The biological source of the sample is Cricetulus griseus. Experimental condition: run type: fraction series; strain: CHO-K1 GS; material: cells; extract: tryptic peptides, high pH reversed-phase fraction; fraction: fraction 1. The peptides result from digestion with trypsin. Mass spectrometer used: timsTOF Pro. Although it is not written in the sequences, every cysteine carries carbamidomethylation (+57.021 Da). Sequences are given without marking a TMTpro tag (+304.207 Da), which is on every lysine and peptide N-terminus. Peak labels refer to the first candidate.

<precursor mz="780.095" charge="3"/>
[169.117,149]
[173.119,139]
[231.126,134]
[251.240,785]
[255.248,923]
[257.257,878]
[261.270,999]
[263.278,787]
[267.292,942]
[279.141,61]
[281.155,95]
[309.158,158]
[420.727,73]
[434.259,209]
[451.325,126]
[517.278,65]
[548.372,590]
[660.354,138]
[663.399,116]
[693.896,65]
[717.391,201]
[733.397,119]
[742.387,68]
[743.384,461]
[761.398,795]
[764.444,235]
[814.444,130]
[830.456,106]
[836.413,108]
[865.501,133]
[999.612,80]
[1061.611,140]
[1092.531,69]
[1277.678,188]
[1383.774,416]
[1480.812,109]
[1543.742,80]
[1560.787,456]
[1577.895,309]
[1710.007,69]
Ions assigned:
y1 +K: 451.33
y2 +P: 548.37
y3 +D: 663.40
y4 +T: 764.44
y5 +T: 865.50
y7 +PV: 1061.61
y11: 1383.77
y12 +P: 1480.81
y13 +P: 1577.90
b1 +E: 434.26
b3 +PE: 660.35
b4 +T: 761.40
b10: 1277.68
b4-H2O: 743.38
internal PPPPAG: 517.28
Candidate sequences:
1. EPETPPPPAGPVTTDPK - very strong, 99%
Chemical formula: C93[13C]14H170N20[15N]4O33 | Calculated monoisotopic mass: 2337.2713 Da | Explained intensity: 34% | Order not shown by the fragments: P2-E3, P7-G10, P11-V12